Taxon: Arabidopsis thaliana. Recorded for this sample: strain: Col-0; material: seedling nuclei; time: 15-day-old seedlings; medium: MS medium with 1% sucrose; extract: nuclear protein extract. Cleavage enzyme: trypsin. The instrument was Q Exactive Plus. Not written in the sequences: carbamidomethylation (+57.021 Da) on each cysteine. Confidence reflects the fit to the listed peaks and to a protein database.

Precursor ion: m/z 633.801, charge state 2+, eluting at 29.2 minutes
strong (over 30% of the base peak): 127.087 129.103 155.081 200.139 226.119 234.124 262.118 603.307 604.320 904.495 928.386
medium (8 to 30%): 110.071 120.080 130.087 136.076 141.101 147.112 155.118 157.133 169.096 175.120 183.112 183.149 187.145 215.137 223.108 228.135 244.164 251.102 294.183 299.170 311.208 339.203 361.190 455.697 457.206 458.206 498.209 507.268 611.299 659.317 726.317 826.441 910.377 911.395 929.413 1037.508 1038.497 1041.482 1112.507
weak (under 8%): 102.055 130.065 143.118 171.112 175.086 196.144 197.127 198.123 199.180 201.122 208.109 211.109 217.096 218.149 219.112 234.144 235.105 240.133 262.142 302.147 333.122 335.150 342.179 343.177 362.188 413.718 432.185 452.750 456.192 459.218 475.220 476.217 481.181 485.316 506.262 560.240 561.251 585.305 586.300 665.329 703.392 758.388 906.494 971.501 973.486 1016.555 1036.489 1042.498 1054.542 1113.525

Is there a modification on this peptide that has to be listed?
Yes. Reportable: oxidation on W5.

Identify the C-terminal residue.
R (arginine).

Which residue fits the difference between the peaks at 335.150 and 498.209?
That is a gap of 163.059, so it matches tyrosine (Y) (residue mass 163.063).

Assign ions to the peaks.
m/z 175.120: y1
m/z 335.150: y2
m/z 498.209: y3
m/z 611.299: y4
m/z 726.317: y5
m/z 928.386: y6
m/z 1041.482: y7
m/z 1112.507: y8
m/z 155.081: b2
m/z 226.119: b3
m/z 339.203: b4
m/z 481.181: y3-17
m/z 910.377: y6-18
m/z 455.697: y6-18^2
m/z 456.192: y6-17^2
m/z 208.109: b3-18
m/z 127.087: a2
m/z 198.123: a3
m/z 311.208: a4
m/z 136.076: Imm-Y

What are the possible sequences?
GPALW[Oxidation]DIYCR
Match probability: 0.90

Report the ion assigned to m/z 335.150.
m/z 335.150 = y2; the last 2 residues (CR), charge 1+.

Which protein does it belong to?
Beta-glucosidase 21 (BGLU21, Q9C525), residues 66 to 75; number of other genes with the same peptide: 4.

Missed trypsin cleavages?
No, none.